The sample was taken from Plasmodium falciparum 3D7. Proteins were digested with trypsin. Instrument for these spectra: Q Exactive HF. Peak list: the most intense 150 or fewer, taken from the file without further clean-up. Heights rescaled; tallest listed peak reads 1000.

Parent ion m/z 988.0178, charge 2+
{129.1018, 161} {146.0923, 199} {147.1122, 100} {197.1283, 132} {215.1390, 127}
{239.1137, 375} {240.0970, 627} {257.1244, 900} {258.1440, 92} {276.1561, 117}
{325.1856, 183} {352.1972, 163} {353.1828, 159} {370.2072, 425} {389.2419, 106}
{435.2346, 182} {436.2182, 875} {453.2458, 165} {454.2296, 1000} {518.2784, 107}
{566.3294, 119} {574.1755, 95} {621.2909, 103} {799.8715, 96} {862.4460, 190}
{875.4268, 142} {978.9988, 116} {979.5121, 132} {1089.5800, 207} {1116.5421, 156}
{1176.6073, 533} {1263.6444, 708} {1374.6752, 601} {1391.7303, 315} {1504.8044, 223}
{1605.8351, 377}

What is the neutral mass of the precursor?
The neutral mass is 1974.021 Da, from (m/z − 1.00728) × 2.

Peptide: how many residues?
18 residues long.

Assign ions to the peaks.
{"129.1018": "y1-H2O", "147.1122": "y1", "197.1283": "internal-IT-H2O", "215.1390": "internal-IT", "239.1137": "b2-H2O", "240.0970": "b2-NH3", "257.1244": "b2", "258.1440": "y2-H2O", "276.1561": "y2", "352.1972": "b3-H2O", "353.1828": "b3-NH3", "370.2072": "b3", "389.2419": "y3", "453.2458": "b4-H2O", "454.2296": "b4-NH3", "518.2784": "y4", "566.3294": "b5-H2O", "862.4460": "y7", "978.9988": "prec-H2O^2+", "1089.5800": "y10", "1176.6073": "y11", "1263.6444": "y12", "1374.6752": "y13-NH3", "1504.8044": "y14", "1605.8351": "y15"}

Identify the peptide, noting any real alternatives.
QQITIQSSGGLSKEEIEK (prob. 0.99)

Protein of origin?
Heat shock protein 70 (PF3D7_1134000, Q8II24), residues 531 to 548.

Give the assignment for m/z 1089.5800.
The ion observed at m/z 1089.5800 is y10. It represents the last 10 residues (GGLSKEEIEK), charge 1+.

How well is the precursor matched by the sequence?
We calculate m/z 988.0208, so the error is -3.0 ppm.

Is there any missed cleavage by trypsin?
1 (after K13).